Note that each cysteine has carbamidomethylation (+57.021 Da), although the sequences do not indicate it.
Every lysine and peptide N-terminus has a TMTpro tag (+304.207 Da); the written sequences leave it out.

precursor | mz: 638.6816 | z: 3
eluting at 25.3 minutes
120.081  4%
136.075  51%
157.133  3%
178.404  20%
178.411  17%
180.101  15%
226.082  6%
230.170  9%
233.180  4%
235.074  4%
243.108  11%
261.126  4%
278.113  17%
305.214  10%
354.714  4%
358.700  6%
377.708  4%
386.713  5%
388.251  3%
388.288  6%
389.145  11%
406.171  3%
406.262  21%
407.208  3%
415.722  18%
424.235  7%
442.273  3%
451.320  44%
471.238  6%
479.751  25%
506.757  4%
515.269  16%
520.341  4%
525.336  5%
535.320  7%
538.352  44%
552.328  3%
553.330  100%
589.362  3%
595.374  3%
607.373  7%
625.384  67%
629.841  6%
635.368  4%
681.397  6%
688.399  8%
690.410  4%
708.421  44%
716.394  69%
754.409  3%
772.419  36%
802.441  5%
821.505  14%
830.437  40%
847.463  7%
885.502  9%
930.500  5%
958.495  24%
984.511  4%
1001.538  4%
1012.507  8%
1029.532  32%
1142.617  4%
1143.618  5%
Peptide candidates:
1. TFYNQAIM(+15.99)SSK (confidence 0.99)
Modified residues: oxidation on M8
Formula: C73[13C]14H138N16[15N]4O25S
Mass error: +0.8 ppm
Share of listed intensity explained: 77%
Bond coverage: 10 of 10
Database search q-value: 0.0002
Taxon: Homo sapiens
Neutral mass: 1913.023 Da
Residues whose order the peaks leave open: none
Fragment matches: imm F 120.081 | imm Y 136.075 | int. M(+15.99)S 235.074 | int. NQ 243.108 | int. IM(+15.99) 261.126 | int. YN 278.113 | tag ion 305.214 | y4-CH4SO++ 354.714 | y4-H2O++ 377.708 | y4++ 386.713 | int. YNQ 406.171 | b1 406.262 | y1 451.320 | y2-H2O 520.341 | a2 525.336 | b2-H2O 535.320 | y2 538.352 | b2 553.330 | y3-H2O 607.373 | y3 625.384 | a3 688.399 | y4-CH4SO 708.421 | b3 716.394 | y4-H2O 754.409 | y4 772.419 | a4 802.441 | y5-CH4SO 821.505 | b4 830.437 | y5 885.502 | a5 930.500 | b5 958.495 | a6 1001.538 | b6-NH3 1012.507 | b6 1029.532 | b7 1142.617 | b7 isotope 1143.618

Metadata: The analysed material came from Homo sapiens. The study tests whether degrading MDM2 (KTX-049, KT-253) activates p53 more potently than inhibiting it (DS-3032) in Merkel cell carcinoma. In this dataset, virus-positive MCC cell lines MKL-1 and WaGa were treated in triplicate with DMSO, KTX-049 or DS-3032 for 1 or 24 h. Their proteomes were profiled by TMT multiplexing, with each run being one fraction of a cell-line plex. Protein cleavage by trypsin. Spectra from Orbitrap Fusion Lumos, fragmentation method HCD.